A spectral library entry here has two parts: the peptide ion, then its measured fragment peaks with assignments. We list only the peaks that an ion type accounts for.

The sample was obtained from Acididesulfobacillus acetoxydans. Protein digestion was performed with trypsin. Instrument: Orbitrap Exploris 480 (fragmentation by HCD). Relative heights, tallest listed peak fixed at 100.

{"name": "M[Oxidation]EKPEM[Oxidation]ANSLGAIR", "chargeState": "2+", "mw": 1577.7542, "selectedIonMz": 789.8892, "masses": [175.121,249.092,259.076,277.087,341.184,387.174,405.182,416.262,555.803,587.803,616.383,619.854,643.342,651.849,730.427,757.890,780.885,801.466,948.501,1013.545,1077.544,1110.597,1174.596,1302.680], "heights": [6,9,6,22,6,2,11,4,4,15,3,8,3,25,5,100,6,7,4,2,2,54,64,2], "label": ["y(1)","a(2)","b(2)-H2O","b(2)","b(3)-CH4SO","b(3)-H2O","b(3)","y(4)","y(11)-CH4SO 2+","y(11) 2+","y(6)","y(12)-CH4SO 2+","y(12)-NH3 2+","y(12) 2+","y(7)","precursor-CH4SO 2+","precursor-H2O 2+","y(8)","y(9)","y(10)-CH4SO","y(10)","y(11)-CH4SO","y(11)","y(12)"]}
Conf.: 99%

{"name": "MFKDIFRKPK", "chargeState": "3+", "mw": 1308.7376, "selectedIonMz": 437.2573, "masses": [104.053,120.081,129.103,147.114,251.123,276.171,431.250,452.279,507.321,507.817,516.327,580.853,589.859,675.437,903.551], "heights": [77,84,100,15,34,10,9,21,15,22,58,17,65,9,28], "label": ["M immonium","F immonium","y(1)-H2O","y(1)","a(2)","FK internal","precursor-H2O 3+","y(7) 2+","y(8)-H2O 2+","y(8)-NH3 2+","y(8) 2+","y(9)-H2O 2+","y(9) 2+","y(5)","y(7)"]}
Conf.: 99%

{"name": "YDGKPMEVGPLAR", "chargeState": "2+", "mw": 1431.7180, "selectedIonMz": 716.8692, "masses": [136.076,175.120,183.150,186.125,211.147,279.099,301.153,336.119,446.207,464.219,485.266,513.323,549.315,577.825,707.864,708.362,741.432,872.473,969.524], "heights": [5,5,6,28,3,4,5,3,7,5,9,6,3,7,3,4,6,4,100], "label": ["Y immonium","y(1)","PL-CO internal","GK internal","PL internal","b(2)","DGK internal","b(3)","b(4)-H2O","b(4)","y(9) 2+","y(5)","y(10) 2+","y(11) 2+","precursor-H2O 2+","precursor-NH3 2+","y(7)","y(8)","y(9)"]}
Conf.: 99%

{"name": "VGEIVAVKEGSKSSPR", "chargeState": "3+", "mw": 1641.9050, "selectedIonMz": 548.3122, "masses": [102.055,129.103,157.098,175.121,286.141,300.157,371.233,399.227,446.240,453.271,488.267,537.802,573.319,622.856,679.399,718.390,743.923,772.430,772.930,847.432,1145.628], "heights": [15,44,23,12,35,11,11,13,11,13,21,28,61,100,42,15,19,60,66,27,9], "label": ["E immonium","a(2)","b(2)","y(1)","b(3)","GEI internal","a(4)","b(4)","y(4)","y(13) 3+","y(9) 2+","y(10) 2+","y(11) 2+","y(12) 2+","y(13) 2+","y(7)","y(14) 2+","y(15) 2+","y(15) 2+ isotope","y(8)","y(11)"]}
Conf.: 99%